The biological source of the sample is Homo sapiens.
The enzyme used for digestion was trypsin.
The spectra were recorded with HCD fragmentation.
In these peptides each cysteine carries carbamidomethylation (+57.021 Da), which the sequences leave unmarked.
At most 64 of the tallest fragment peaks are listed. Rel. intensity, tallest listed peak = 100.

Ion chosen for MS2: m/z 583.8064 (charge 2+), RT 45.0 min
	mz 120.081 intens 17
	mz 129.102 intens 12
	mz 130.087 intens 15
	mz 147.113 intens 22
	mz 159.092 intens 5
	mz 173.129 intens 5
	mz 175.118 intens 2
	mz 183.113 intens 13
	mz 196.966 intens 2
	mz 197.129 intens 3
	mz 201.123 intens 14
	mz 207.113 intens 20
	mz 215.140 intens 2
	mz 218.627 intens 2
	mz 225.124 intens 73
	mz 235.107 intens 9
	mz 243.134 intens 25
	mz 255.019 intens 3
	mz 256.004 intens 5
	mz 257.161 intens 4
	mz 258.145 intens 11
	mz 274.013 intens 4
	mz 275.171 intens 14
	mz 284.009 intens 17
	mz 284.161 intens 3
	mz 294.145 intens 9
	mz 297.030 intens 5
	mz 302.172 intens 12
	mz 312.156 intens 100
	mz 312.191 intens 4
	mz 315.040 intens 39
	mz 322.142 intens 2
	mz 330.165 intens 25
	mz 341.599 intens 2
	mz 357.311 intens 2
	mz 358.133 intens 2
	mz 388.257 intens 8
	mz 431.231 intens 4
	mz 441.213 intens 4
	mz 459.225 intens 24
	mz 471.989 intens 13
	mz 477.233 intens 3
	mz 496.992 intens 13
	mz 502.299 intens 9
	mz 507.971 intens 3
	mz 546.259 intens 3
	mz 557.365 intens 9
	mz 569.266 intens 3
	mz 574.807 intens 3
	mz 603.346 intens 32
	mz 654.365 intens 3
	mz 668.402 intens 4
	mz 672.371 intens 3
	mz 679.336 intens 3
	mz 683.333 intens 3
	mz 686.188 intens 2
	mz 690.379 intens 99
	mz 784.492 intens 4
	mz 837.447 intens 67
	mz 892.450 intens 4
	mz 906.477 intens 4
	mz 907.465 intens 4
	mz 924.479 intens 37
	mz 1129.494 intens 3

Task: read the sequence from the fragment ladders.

With m/z 583.8064 and charge 2+, the precursor has a neutral mass of 1165.598 Da.

y series read C-terminus first; origin at water plus a proton (19.018):
y1 147.113: +128.095 = K
y2 275.171: +128.058 = Q
y3 388.257: +113.086 = L/I
y4 502.299: +114.042 = N
y5 603.346: +101.047 = T
y6 690.379: +87.033 = S
y7 837.447: +147.068 = F
y8 924.479: +87.032 = S
Taking the last y ion from MH+ leaves 242.13 = a gap consistent with E + L/I, or K + N

b ions, from the N-terminus, starting at a proton (1.007):
b2 243.134: +242.127 = a gap consistent with E + L/I, or K + N
b3 330.165: +87.031 = S
b4 477.233: +147.068 = F
b 892.450: +415.217 = a gap, left open
How far from the last b ion to MH+ minus water? 256.14 = a gap consistent with K + Q

Combined: (242.127 Da)SFSTNLQK. These steps give only the mass of each gap. L stands for leucine or isoleucine, which have the same mass.

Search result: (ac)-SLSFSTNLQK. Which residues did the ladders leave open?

242.127 = (ac)-SL (calculated 242.127)
The whole peptide comes to 1165.598 Da, against 1165.598 measured.

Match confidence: 0.99
Peak labels: 312.156 b3-H2O; 690.379 y6; 225.124 b2-H2O; 837.447 y7; 924.479 y8; 603.346 y5; 243.134 b2; 330.165 b3; 459.225 b4-H2O; 147.113 y1; 207.113 int SF-CO; 120.081 Imm-F; 130.087 y1-NH3; 201.123 int LS; 275.171 y2; 183.113 int LS-H2O; 129.102 y1-H2O; 258.145 y2-NH3; 502.299 y4; 235.107 int SF; 388.257 y3; 173.129 int LS-CO; 257.161 y2-H2O; 892.450 b8; 672.371 y6-H2O; 574.807 prec-H2O++; 546.259 b5-H2O; 477.233 b4; 215.140 a2; 322.142 int SFS